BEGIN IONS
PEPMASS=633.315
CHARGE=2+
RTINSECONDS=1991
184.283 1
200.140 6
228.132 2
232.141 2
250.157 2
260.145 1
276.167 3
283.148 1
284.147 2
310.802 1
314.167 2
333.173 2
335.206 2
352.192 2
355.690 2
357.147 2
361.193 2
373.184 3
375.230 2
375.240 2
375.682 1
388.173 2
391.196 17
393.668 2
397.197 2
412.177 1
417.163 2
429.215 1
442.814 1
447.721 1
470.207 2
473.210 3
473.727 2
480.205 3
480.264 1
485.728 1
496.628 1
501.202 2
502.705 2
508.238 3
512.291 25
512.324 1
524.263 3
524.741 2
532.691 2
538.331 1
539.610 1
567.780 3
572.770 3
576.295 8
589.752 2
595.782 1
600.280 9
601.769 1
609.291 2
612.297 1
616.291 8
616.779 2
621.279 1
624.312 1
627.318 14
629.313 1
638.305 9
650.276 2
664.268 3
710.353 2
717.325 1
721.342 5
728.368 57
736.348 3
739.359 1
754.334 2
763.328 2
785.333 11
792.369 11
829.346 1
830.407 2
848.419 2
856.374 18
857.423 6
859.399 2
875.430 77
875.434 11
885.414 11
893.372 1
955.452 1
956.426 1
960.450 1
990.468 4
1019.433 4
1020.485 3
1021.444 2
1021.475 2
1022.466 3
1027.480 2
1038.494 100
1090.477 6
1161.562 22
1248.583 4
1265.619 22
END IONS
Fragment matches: 200.140: a2, 228.132: b2, 276.167: y2, 314.167: y5++, 373.184: b3-H2O, 375.230: y3, 391.196: b3, 429.215: y7-H2O++, 512.291: y4, 567.780: y9-NH3++, 576.295: y9++, 624.312: parent-H2O++, 627.318: y5, 710.353: y6-H2O, 728.368: y6, 754.334: b6, 857.423: y7-H2O, 875.434: y7, 990.468: b8, 1020.485: y8-H2O, 1021.475: y8-NH3, 1038.494: y8, 1265.619: parent
Top candidate: NLYFTDHVTR
Match probability: 0.99
PTMs: none; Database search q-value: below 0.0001; Protein: Low-density lipoprotein receptor-related protein 2 (LRP2, F1N6H1); Protein positions: 1831-1840
Another precursor seems to contribute: SSAYAM[Oxidation]NYWR, 2+, precursor 632.77. Ions: 480.205: b5, 524.263: y3, 638.305: y4, 785.333: y5, 856.374: y6, 1019.433: y7, 1090.477: y8

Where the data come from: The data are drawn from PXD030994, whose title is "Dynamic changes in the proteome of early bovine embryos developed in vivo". Source species: Bos taurus. Embryo pools lysed, reduced, alkylated and Trypsin/LysC digested with PreOmics iST kit; one embryo-equivalent (~300 ng) on Aurora C18 nanoLC column, 120 min gradient, timsTOF Pro DDA-PASEF; spectral counting quantification. Proteins were digested with trypsin. Spectrometer: timsTOF Pro.